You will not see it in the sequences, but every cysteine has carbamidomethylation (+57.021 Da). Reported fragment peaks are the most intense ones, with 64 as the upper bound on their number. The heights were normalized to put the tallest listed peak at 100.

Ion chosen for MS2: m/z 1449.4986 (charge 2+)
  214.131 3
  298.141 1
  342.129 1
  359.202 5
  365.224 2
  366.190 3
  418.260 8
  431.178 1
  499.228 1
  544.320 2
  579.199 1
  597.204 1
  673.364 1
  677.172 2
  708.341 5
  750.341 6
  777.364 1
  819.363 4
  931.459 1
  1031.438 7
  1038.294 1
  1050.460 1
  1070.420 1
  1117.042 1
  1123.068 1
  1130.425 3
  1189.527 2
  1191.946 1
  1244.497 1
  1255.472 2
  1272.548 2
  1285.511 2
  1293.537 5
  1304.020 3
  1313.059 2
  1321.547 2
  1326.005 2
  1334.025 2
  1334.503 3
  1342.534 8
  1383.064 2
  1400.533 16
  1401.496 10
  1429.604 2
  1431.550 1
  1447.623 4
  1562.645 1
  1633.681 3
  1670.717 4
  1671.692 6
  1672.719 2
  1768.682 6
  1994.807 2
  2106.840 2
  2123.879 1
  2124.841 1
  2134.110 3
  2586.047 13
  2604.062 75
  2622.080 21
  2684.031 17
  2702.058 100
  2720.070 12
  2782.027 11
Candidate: GRS[Phospho]T[Phospho]DEYS[Phospho]EADEEEEEEEGKPSR (0.40); else GRS[Phospho]TDEY[Phospho]S[Phospho]EADEEEEEEEGKPSR (0.40); else GRST[Phospho]DEY[Phospho]S[Phospho]EADEEEEEEEGKPSR (0.10)
Species: Homo sapiens; Precursor neutral mass: 2896.983 Da
Marked peaks under the best match: 214.131 b2+, 359.202 y3+, 544.320 y5+, 579.199 b5-H3PO4+, 673.364 y6+, 677.172 b5+, 931.459 y8+, 1038.294 b8-H3PO4+, 1189.527 y10+, 1400.533 precursor-H3PO4++, 1429.604 y12-H2O+, 1447.623 y12+, 1562.645 y13+, 1633.681 y14+, 1994.807 y17-H3PO4+, 2123.879 y18-H3PO4+

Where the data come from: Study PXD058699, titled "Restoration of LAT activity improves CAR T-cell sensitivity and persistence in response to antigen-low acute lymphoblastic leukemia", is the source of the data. Species of origin: Homo sapiens. The proteins were cleaved with trypsin. The experiment used Q Exactive HF-X as its mass spectrometer. Note that fragments of known charge are reported as if singly charged.